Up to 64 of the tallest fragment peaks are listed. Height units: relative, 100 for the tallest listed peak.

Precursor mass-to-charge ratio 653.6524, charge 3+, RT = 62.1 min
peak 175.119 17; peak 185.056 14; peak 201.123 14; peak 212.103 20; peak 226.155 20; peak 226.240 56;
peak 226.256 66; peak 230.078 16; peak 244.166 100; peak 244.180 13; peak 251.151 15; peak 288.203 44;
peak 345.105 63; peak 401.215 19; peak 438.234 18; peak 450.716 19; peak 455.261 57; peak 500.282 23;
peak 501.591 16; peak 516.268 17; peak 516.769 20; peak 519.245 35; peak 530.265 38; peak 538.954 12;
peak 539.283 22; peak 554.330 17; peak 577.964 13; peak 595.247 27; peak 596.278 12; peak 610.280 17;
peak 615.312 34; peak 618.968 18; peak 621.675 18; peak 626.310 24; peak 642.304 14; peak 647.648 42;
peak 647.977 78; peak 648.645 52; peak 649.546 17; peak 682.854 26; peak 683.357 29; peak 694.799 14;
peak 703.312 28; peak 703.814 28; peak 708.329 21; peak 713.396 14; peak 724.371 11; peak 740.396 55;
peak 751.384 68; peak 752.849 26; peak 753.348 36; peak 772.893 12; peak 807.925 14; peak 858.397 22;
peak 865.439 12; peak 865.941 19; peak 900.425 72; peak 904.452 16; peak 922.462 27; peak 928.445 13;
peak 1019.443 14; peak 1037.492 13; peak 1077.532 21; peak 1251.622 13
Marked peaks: 244.166: y2 +PK; 455.261: y4 +PN; 554.330: y5 +V; 740.396: y7 +GE; 900.425: y8 +C[Carbamidomethyl]; 450.716: y8++; 1037.492: y9 +H; 519.245: y9++; 1251.622: y11 +TL; 626.310: y11++; 682.854: y12++ +I; 751.384: y13++ +H; 807.925: y14++ +L; 538.954: y14+++; 865.439: y15++ +D; 615.312: y16+++ +N; 230.078: b2 +DN; 345.105: b3 +D; 595.247: b5 +LH; 708.329: b6 +I; 922.462: b8 +TL; 530.265: b9++ +H; 610.280: b10++ +C[Carbamidomethyl]; 703.312: b12++ +GE; 752.849: b13++ +V; 858.397: b15++ +PN; 226.155: y2-H2O; 438.234: y4-NH3; 904.452: b8-H2O; 694.799: b12-NH3++; 647.648: p-H2O+++; 647.977: p-NH3+++; 212.103: internal PN; 251.151: internal LH; 683.357: y12++ 13C; 703.814: b12++ 13C; 753.348: b13++ 13C; 865.941: y15++ 13C
Candidates, best first:
* DNDLHITLHC[Carbamidomethyl]GEVPNPK 0.99
Molecular formula: C83H131N25O28S
Bond coverage: 12 of 16
Stretches of unproven order: T7-L8, G11-E12, P14-N15, P16-K17

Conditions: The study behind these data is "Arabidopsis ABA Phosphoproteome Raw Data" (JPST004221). The biological source of the sample is Arabidopsis thaliana. Digestion enzyme: trypsin. The instrument in this experiment was Q Exactive; ions were fragmented by HCD.